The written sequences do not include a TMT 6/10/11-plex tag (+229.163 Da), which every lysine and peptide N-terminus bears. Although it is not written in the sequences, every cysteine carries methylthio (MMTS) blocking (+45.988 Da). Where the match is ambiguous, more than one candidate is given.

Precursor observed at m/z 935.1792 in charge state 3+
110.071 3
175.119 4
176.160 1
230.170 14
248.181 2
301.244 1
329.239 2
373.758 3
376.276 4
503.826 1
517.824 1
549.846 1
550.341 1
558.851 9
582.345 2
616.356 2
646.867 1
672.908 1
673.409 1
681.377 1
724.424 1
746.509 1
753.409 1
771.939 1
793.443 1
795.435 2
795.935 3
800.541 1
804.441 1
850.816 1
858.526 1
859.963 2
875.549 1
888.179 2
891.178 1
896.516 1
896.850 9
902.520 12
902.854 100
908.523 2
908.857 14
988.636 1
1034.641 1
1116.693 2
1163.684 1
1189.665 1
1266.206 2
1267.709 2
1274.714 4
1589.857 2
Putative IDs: {"VKNAYEES(ph)LDQLETLKR": "confident, 99%"}
PTMs: phosphorylation on S8
Formula: C112[13C]12H207N27[15N]3O40P
Precursor error: +0.7 ppm
Backbone bonds with an ion: 11 of 16
Protein match: Myosin-4 (Myh4, Q5SX39)
Location: 1488-1504
Species: Mus musculus
Order taken from the database: K2-N3, A4-Y5, L9-D10, T14-K16
Annotation: 175.119 -> y1, 230.170 -> tag ion, 301.244 -> a1, 329.239 -> b1, 373.758 -> y4^2+, 517.824 -> b5^2+, 549.846 -> y7-18^2+, 550.341 -> y7-17^2+, 558.851 -> y7^2+, 582.345 -> b6^2+, 646.867 -> b7^2+, 672.908 -> y9^2+, 673.409 -> y9^2+ M+1, 681.377 -> b8-98^2+, 746.509 -> y4, 771.939 -> y11-98^2+, 795.435 -> b10-98^2+, 795.935 -> b10-98^2+ M+1, 800.541 -> b3, 858.526 -> y5-17, 875.549 -> y5, 902.520 -> parent-98^3+, 988.636 -> y6, 1034.641 -> b5, 1116.693 -> y7, 1163.684 -> b6, 1274.714 -> b7-18, 1589.857 -> b10-98

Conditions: Source organism: Mus musculus. Sample details: strain: C57BL/6J; material: quadriceps muscle; extract: TiO2 phosphopeptide enrichment (acetyl-lysine flow-through); sex: male; mixed groups: young, aged, aged + Corylin, pooled reference. Digestion of the proteins employed trypsin. Spectra from Orbitrap Fusion Lumos.